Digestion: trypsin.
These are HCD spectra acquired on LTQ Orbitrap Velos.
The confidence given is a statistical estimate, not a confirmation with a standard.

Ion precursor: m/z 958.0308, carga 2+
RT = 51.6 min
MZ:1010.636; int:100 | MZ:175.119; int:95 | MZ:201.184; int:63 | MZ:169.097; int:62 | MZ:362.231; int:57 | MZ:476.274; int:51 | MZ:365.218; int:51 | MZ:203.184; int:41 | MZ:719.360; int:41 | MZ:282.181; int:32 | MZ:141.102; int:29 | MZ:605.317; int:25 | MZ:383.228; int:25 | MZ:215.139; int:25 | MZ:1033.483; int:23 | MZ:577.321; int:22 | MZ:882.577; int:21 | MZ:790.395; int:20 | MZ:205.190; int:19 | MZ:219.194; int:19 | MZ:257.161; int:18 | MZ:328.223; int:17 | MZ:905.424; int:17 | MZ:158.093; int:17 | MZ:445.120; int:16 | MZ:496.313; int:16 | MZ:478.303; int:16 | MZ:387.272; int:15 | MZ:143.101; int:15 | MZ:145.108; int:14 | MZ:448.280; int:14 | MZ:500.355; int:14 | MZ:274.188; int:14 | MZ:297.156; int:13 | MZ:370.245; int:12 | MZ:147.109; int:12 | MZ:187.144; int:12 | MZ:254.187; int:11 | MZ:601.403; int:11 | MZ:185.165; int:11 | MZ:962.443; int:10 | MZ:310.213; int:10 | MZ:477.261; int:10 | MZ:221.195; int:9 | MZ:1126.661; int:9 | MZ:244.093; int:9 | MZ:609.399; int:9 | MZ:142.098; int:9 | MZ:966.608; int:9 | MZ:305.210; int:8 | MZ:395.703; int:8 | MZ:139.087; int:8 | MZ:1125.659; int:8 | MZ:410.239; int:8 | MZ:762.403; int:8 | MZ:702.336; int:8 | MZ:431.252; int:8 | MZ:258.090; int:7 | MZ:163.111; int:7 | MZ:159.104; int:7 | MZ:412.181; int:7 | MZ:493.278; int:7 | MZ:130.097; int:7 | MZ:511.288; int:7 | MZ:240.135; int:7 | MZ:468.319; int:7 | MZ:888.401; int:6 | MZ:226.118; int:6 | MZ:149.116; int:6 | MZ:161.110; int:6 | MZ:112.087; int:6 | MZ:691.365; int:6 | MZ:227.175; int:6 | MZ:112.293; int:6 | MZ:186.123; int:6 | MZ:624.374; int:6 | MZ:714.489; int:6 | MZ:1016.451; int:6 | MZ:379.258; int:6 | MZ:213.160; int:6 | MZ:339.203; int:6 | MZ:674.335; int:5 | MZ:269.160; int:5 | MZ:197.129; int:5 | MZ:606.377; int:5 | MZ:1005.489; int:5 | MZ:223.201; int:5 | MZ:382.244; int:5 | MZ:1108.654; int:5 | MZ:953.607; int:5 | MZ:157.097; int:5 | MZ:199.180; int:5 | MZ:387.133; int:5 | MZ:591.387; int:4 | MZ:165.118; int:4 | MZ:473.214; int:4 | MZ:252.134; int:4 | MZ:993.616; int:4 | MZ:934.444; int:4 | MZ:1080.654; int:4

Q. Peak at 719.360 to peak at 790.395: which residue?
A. For a gap of 71.035, the match is alanine (A), with residue mass 71.037.

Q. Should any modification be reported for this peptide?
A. Yes, the following: an iTRAQ 8-plex tag on the N-terminus and deamidation on N6.

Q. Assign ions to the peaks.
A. y1 +R = 175.12 | y2 +V = 274.19 | y3 +L = 387.27 | y4 +L = 500.36 | y5 +T = 601.40 | y6 +I = 714.49 | y8 +PA = 882.58 | y9 +A = 953.61 | y10 +G = 1010.64 | y11 +N[+0.9840] = 1125.66 | b1 +[+304.2054]-G = 362.23 | b2 +N = 476.27 | b3 +E = 605.32 | b4 +N = 719.36 | b5 +A = 790.40 | b6 +N[+0.9840] = 905.42 | b7 +G = 962.44 | b8 +A = 1033.48 | y1-17 = 158.09 | y2-17 = 257.16 | y3-17 = 370.25 | y10-17 = 993.62 | y11-17 = 1108.65 | b4-17 = 702.34 | b6-17 = 888.40 | b8-17 = 1016.45 | a2 = 448.28 | a3 = 577.32 | a4 = 691.37 | a5 = 762.40 | a7 = 934.44 | a8 = 1005.49 | int. AP-28 = 141.10 | int. AP = 169.10 | int. LV-28 = 185.17 | int. IT-28 = 187.14 | int. IT-18 = 197.13 | int. LL-28 = 199.18 | int. LV = 213.16 | int. IT = 215.14 | int. GAP = 226.12 | int. LL = 227.18 | int. APA = 240.14 | int. NE = 244.09 | int. PAI = 282.18 | int. GAPA = 297.16 | int. ITL-18 = 310.21 | int. ITL = 328.22 | int. PAIT = 383.23 | int. PAITL = 496.31 | int. PAITLL = 609.40 | imm R-17 = 112.09 | whole tag = 305.21 | y11 M+1 = 1126.66

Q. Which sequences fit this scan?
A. [+304.2054]-GNENAN[+0.9840]GAPAITLLVR
Posterior probability: 0.99

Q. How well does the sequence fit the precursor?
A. Compared with the calculated m/z (958.0311), the error amounts to -0.4 ppm.

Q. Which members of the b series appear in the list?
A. b1, b2, b3, b4, b5, b6, b7 and b8.

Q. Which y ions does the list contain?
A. y1, y2, y3, y4, y5, y6, y8, y9, y10 and y11.

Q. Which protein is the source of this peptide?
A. FACT complex subunit (Supt16h, D4A4J0, Rattus norvegicus), residues 93 to 108.